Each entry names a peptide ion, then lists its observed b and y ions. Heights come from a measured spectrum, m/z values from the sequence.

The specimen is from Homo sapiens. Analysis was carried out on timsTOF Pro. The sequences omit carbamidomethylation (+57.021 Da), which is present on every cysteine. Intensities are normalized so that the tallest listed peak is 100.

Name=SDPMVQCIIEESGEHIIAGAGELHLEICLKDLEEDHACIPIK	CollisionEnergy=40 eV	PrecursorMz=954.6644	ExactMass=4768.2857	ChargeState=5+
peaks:
peak 260.197 100 y2,
peak 300.119 78 b3,
peak 357.250 95 y3,
peak 419.734 73 y7^2,
peak 431.159 91 b4,
peak 530.228 62 b5,
peak 658.286 43 b6,
peak 662.832 68 y11^2,
peak 701.401 15 y6,
peak 818.317 12 b7,
peak 838.460 34 y7,
peak 920.950 74 y15^2,
peak 1042.014 77 y17^2,
peak 1044.485 28 b9,
peak 1098.556 50 y18^2,
peak 1316.659 43 y22^2,
peak 1408.665 54 b26^2,
peak 1472.749 34 y26^2,
peak 1567.778 51 y13
END

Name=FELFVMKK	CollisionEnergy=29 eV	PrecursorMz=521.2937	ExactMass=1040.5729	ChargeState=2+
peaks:
peak 275.208 46 y2,
peak 277.118 35 b2,
peak 505.317 44 y4,
peak 652.385 25 y5,
peak 765.469 100 y6,
peak 894.512 73 y7
END

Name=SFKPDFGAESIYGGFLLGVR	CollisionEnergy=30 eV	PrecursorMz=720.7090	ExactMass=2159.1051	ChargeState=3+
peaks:
peak 331.209 66 y3,
peak 363.203 10 b3,
peak 425.708 79 b8^2,
peak 444.293 100 y4,
peak 490.230 69 b9^2,
peak 491.279 69 y9^2,
peak 533.746 40 b10^2,
peak 557.377 25 y5,
peak 591.338 34 y11^2,
peak 704.445 22 y6,
peak 761.467 11 y7,
peak 818.488 95 y8,
peak 899.462 67 y17^2,
peak 963.510 36 y18^2,
peak 979.452 45 b9,
peak 981.552 92 y9,
peak 1066.484 10 b10,
peak 1094.636 25 y10,
peak 1179.568 57 b11,
peak 1181.668 44 y11
END

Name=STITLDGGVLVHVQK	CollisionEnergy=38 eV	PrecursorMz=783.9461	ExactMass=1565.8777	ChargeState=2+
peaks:
peak 275.171 59 y2,
peak 302.171 55 b3,
peak 374.240 8 y3,
peak 403.219 79 b4,
peak 511.299 69 y4,
peak 516.303 19 b5,
peak 610.367 60 y5,
peak 631.330 23 b6,
peak 723.451 49 y6,
peak 745.373 8 b8,
peak 822.520 52 y7,
peak 844.441 19 b9,
peak 879.541 52 y8,
peak 936.562 39 y9,
peak 957.525 40 b10,
peak 1051.589 100 y10,
peak 1164.674 59 y11,
peak 1193.652 35 b12,
peak 1265.721 40 y12,
peak 1292.721 19 b13,
peak 1378.805 50 y13
END

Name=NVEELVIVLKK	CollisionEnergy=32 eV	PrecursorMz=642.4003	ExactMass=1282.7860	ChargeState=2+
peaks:
peak 214.119 59 b2,
peak 275.208 10 y2,
peak 343.161 100 b3,
peak 388.292 21 y3,
peak 472.204 59 b4,
peak 487.360 47 y4,
peak 585.288 22 b5,
peak 600.444 59 y5,
peak 684.356 54 b6,
peak 699.513 51 y6,
peak 797.440 33 b7,
peak 812.597 12 y7,
peak 896.509 24 b8,
peak 941.639 46 y8,
peak 1070.682 74 y9,
peak 1169.750 32 y10
END